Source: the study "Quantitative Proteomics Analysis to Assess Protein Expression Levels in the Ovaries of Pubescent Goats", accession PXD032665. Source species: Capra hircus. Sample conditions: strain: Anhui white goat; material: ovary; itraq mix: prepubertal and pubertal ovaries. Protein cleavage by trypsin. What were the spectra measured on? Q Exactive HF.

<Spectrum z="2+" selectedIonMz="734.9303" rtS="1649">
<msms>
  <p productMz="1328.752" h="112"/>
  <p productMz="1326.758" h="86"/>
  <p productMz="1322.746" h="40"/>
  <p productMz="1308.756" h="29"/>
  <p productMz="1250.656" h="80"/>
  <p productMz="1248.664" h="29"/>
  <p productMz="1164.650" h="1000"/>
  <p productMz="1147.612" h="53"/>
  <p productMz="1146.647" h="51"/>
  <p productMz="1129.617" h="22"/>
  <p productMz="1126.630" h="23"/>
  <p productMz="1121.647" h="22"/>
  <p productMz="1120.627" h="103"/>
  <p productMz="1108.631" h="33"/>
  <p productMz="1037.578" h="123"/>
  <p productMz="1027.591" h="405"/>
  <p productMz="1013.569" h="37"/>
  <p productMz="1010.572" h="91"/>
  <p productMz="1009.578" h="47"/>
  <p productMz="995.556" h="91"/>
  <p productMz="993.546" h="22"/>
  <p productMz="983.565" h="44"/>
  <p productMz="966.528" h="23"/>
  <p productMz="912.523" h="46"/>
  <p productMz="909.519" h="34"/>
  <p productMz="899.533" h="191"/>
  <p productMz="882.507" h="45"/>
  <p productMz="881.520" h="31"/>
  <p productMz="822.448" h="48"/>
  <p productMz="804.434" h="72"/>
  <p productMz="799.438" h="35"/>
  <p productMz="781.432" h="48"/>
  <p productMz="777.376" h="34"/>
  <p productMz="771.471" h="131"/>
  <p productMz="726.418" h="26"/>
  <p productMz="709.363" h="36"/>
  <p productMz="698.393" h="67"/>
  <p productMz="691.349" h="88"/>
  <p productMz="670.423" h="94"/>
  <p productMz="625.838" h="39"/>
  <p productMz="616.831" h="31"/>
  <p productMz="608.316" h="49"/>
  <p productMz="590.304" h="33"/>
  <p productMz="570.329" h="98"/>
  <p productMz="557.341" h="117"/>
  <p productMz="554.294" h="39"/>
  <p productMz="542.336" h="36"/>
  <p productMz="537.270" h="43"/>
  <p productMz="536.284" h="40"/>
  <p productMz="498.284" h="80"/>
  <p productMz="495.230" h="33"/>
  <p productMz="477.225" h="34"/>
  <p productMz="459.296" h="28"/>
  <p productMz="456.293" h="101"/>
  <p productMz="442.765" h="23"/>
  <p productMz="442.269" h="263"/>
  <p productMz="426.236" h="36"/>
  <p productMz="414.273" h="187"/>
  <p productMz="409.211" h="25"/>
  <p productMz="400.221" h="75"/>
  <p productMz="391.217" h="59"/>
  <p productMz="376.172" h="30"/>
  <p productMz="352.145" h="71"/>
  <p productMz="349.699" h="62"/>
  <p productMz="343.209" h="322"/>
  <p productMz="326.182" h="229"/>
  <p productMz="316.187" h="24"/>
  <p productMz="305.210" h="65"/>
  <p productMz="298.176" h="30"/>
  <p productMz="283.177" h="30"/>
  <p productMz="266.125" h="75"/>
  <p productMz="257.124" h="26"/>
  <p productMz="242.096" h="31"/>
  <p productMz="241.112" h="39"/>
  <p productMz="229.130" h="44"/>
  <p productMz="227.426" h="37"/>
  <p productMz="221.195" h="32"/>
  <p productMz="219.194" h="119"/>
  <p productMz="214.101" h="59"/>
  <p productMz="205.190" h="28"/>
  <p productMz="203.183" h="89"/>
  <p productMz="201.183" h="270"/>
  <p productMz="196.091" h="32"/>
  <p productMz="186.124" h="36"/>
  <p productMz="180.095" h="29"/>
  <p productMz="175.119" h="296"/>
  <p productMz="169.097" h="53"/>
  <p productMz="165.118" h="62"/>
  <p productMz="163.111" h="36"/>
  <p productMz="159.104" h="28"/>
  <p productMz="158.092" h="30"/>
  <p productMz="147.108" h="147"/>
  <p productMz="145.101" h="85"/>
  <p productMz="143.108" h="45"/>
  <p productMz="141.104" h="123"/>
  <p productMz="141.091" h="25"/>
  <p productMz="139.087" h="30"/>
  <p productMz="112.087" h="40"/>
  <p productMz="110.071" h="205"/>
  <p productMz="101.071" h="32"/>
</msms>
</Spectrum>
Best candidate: (itraq8)-HQQTITIPAR
Conf.: 99%
Chemical formula: C57[13C]7H109N20[15N]O18; Explained intensity: 45%; Observed mass: 1467.846 Da; Order not fixed by the main ion series: P8-A9
Peak annotations:
mz,ion
101.071,imm(Q)
110.071,imm(H)
112.087,imm(R-17)
158.092,y1-17
169.097,internal PA
175.119,y1
229.130,y2-17
257.124,internal QQ
298.176,internal TIT-18
316.187,internal TIT
326.182,y3-17
343.209,y3
414.273,a1
442.269,b1
456.293,y4
498.284,b6-18^2+
542.336,a2
557.341,y5
570.329,b2
670.423,y6
698.393,b3
726.418,p-17^2+
771.471,y7
781.432,b4-18
799.438,b4
881.520,y8-18
882.507,y8-17
899.533,y8
912.523,b5
995.556,b6-18
1009.578,y9-18
1010.572,y9-17
1013.569,b6
1027.591,y9
1108.631,b7-18